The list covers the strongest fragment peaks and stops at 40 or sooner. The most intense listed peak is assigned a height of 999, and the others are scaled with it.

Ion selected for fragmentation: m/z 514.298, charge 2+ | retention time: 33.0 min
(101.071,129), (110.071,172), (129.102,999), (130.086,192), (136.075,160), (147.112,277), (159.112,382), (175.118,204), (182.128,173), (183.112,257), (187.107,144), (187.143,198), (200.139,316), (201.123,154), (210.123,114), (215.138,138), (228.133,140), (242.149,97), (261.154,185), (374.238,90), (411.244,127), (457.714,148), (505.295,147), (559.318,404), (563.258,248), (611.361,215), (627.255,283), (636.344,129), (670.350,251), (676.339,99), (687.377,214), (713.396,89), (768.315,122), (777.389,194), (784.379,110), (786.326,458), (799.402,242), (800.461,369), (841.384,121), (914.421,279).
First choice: QVIQGQLNK [99%]
Mods: none; Formula: C44H78N14O14; Monoisotopic mass: 1026.5822 Da; Source protein: Ubiquinone biosynthesis accessory factor UbiK (ubiK, Q9KVI3); Residues: 35-43; Organism: Vibrio cholerae; Order not shown by the fragments: Q1-V2, G5-Q6
Peak labels: 101.071 a1, 129.102 y1-H2O, 130.086 y1-NH3, 147.112 y1, 200.139 a2, 210.123 b2-H2O, 228.133 b2, 261.154 y2, 374.238 y3, 505.295 precursor-H2O++, 559.318 y5, 636.344 b6-H2O, 670.350 y6-NH3, 687.377 y6, 800.461 y7

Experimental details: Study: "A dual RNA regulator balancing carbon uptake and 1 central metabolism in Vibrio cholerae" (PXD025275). The biological material was derived from Vibrio cholerae O1 biovar El Tor str. N16961. The sample: material: cell lysate immunoprecipitate; genotype: wild type with SPA-tagged vcdP over-expression plasmid; treatment: anti-FLAG pull-down; medium: LB; time: mid-log phase. Cleavage enzyme: trypsin. How were the spectra acquired? On Q Exactive Plus, using HCD.